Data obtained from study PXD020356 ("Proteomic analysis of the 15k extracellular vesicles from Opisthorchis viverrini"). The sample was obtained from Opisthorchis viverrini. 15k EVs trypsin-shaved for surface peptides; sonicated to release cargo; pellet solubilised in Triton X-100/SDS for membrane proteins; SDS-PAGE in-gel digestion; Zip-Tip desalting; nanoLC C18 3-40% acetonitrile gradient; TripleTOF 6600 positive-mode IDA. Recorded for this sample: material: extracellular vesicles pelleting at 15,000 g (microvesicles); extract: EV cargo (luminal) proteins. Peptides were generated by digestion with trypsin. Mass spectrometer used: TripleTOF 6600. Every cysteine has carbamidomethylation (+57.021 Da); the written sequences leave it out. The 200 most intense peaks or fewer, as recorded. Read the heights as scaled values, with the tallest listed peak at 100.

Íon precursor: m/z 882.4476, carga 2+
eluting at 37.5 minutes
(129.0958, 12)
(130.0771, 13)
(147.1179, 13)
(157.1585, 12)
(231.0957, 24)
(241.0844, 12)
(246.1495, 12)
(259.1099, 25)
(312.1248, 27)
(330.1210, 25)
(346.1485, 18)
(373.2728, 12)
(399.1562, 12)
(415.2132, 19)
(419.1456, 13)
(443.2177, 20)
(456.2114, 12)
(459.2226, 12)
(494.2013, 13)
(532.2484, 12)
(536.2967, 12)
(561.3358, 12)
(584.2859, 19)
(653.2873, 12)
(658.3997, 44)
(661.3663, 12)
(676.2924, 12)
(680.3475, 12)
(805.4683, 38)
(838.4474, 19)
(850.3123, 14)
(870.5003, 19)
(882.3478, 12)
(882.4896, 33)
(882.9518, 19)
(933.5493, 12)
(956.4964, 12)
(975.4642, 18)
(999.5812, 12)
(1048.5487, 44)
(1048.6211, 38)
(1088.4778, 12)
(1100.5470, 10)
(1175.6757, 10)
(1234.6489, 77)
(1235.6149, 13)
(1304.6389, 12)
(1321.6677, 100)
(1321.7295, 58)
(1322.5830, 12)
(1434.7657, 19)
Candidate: EEALSWDQFGEVLLK, probability 90%
PTMs: none | Theoretical neutral mass: 1762.8778 Da | Precursor error: +1.6 ppm | Intensity explained: 37% | Bonds covered: 6 of 14 | From protein: Uncharacterized protein (T265_04706, A0A074ZMW8) | Observed mass: 1762.881 Da
Assignments:
- y11, 1321.6677
- y10, 1234.6489
- y9, 1048.5487
- y7, 805.4683
- b3-H2O, 312.1248
- a2, 231.0957
- b4, 443.2177
- y12, 1434.7657
- b2-H2O, 241.0844
- y8, 933.5493
- b9-H2O, 1088.4778
- y11-NH3, 1304.6389